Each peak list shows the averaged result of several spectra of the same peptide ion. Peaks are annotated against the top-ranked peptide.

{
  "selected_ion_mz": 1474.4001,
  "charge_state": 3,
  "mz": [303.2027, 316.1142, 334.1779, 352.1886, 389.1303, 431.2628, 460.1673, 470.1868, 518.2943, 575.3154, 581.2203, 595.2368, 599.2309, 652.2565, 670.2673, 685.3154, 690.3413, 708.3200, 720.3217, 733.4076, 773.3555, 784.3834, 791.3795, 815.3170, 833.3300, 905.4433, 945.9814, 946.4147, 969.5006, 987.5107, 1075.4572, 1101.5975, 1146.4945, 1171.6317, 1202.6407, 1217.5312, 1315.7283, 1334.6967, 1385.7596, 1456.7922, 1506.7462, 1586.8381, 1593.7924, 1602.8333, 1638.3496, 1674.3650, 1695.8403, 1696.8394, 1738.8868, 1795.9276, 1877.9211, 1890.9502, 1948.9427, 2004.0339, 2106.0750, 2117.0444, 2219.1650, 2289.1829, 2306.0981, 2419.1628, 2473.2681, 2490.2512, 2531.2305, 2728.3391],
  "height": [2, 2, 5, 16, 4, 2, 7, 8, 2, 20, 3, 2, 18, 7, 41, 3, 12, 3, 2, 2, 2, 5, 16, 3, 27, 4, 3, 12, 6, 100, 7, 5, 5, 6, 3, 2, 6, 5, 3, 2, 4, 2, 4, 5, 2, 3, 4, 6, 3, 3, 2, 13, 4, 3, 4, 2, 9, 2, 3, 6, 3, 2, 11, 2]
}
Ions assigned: 303.2027 = y3 +VGK; 431.2628 = y5 +GA; 518.2943 = y6 +S; 575.3154 = y7 +G; 690.3413 = y8 +N(+0.98); 987.5107 = y11 +PVT; 1171.6317 = y13 +AI; 1334.6967 = y14 +Y; 1506.7462 = y16 +GD; 1593.7924 = y17 +S; 1890.9502 = y20 +PVT; 945.9814 = y20^2; 2004.0339 = y21 +L; 2473.2681 = y26; 1602.8333 = y33^2; 1638.3496 = y34^2 +A; 470.1868 = b5; 599.2309 = b6 +E; 670.2673 = b7 +A; 833.3300 = b8 +Y; 946.4147 = b9 +L; 1075.4572 = b10 +E; 1146.4945 = b11 +A; 1217.5312 = b12 +A; 1948.9427 = b19; 2531.2305 = b25; 969.5006 = y11-18; 581.2203 = b6-18; 652.2565 = b7-18; 815.3170 = b8-18; 316.1142 = int(DEA); 389.1303 = int(SGDE)
Peptide call: Q(-17.03)VSGDEAYLEAAPLAELHAPAGMILPVTSGDYAIPVTN(+0.98)GSGAVGK - secure, 99%
Modified residues: cyclisation to pyroglutamate on Q1 and deamidation on N38
Molecular formula: C196H306N48O66S
Calculated monoisotopic mass: 4420.1784 Da
Matched intensity: 71%
Bond coverage: 21 of 44
From protein: Outer membrane protein assembly factor BamC (bamC, P0A903)
Position in protein: 34-78
Taxon: Escherichia coli

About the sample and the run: Sample origin: Escherichia coli. Fragment ions were generated by HCD.